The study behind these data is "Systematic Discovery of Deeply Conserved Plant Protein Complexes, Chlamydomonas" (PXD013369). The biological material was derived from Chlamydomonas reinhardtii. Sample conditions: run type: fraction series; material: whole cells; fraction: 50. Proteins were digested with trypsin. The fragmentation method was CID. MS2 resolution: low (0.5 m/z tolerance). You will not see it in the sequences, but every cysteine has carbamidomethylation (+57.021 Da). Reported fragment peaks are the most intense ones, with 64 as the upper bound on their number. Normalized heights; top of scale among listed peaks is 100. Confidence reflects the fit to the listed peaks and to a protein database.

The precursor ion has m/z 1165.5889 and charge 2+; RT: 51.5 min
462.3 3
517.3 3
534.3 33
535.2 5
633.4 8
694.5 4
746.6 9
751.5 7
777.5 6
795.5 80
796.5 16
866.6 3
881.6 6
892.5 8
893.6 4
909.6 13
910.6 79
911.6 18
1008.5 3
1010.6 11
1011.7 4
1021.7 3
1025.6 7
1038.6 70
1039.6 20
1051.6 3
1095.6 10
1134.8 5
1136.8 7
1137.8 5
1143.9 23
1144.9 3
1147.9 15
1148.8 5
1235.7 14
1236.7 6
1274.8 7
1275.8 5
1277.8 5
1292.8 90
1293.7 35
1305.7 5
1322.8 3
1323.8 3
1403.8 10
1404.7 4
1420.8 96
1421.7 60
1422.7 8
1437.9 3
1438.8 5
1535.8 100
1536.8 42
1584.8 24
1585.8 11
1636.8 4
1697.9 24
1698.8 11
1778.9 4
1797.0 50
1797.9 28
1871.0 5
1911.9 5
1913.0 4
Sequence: YRVDVLYEGPLDDTYATAIR, probability 99%
PTMs: none
Error: +1.8 ppm
Intensity explained: 91%
Protein match: Elongation factor Tu, chloroplastic (CHLRE_12g516200v5, A8JHX9)
Protein positions: 351-370
Neutral mass: 2329.163 Da
Residues the ladder does not order: Y1-V3, P10-L11, Y15-A16, T17-R20
What each peak is:
y6+: 694.5
y7+: 795.5
y8+: 910.6
y9+: 1025.6
y11+: 1235.7
y12+: 1292.8
y13+: 1421.7
y14+: 1584.8
y15+: 1697.9
y16+: 1797.0
y17+: 1911.9
b4+: 534.3
b5+: 633.4
b6+: 746.6
b7+: 909.6
b8+: 1038.6
b9+: 1095.6
b11+: 1305.7
b12+: 1420.8
b13+: 1535.8
b14+: 1636.8
b16+: 1871.0
y7-H2O+: 777.5
y9-NH3+: 1008.5
y12-H2O+: 1274.8
y16-H2O+: 1778.9
b4-NH3+: 517.3
b8-NH3+: 1021.7
a7+: 881.6
a8+: 1010.6
a11+: 1277.8
b7-NH3+ or y8-H2O+: 892.5
b12-NH3+ or y13-H2O+: 1403.8
b4+ isotope: 535.2
y7+ isotope: 796.5
y8+ isotope: 911.6
b8+ isotope: 1039.6
y11+ isotope: 1236.7
y12+ isotope: 1293.7
y13+ isotope: 1422.7
b13+ isotope: 1536.8
y14+ isotope: 1585.8
y15+ isotope: 1698.8
y16+ isotope: 1797.9
y17+ isotope: 1913.0